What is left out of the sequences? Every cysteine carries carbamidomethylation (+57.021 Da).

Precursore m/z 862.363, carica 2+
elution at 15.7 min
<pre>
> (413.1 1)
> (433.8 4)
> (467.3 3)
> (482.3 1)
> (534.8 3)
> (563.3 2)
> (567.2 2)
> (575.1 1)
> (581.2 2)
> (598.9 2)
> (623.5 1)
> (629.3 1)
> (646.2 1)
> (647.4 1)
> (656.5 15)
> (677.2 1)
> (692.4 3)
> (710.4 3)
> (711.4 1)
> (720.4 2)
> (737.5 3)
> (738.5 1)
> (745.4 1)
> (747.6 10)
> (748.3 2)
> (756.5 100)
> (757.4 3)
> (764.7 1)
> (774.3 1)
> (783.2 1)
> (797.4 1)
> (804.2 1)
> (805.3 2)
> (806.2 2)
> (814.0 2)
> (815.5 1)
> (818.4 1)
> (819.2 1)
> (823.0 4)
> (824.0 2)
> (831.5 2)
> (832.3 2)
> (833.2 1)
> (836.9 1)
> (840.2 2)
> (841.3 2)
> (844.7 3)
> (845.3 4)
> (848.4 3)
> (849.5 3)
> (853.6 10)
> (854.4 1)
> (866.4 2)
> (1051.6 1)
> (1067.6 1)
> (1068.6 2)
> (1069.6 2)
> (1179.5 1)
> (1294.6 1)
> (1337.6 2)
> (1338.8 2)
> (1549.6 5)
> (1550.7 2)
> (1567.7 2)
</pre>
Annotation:
467.3,y3 +YER
737.5,y5 +NR
1068.6,y8 +SDE
534.8,y8²⁺
756.5,y12²⁺
814.0,y13²⁺ +D
1549.6,b13
848.4,y6-H2O
849.5,y6-NH3
747.6,y12-H2O²⁺
840.2,b8-H2O
656.5,b6 or y10²⁺
853.6,p-H2O²⁺
738.5,y5 iso1
1550.7,b13 iso1
Assignment: PDAENESDENRYER (0.99)
Mods: none | Elemental formula: C68H102N22O31 | Calculated monoisotopic mass: 1722.7081 Da | From protein: Citrate synthase (citZ, A0A0H3K8Z0) | Position in protein: 107-120 | Organism: Staphylococcus aureus | Termini: one end was not made by the enzyme | Order not shown by the fragments: A3-E6, S7-E9, N10-R11, Y12-E13

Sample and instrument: The sample analysed here came from Staphylococcus aureus subsp. aureus str. Newman. Experimental condition: strain: Newman; material: cells; medium: chemically defined medium without methionine; treatment: methionine addition after methionine deprivation; dose: 10 mM methionine; time: 240 min after methionine addition; method: Orbitrap Elite, label-free. The protein sample was treated with trypsin for digestion. Fragmentation technique: CID. Fragment tolerance: 0.5 m/z.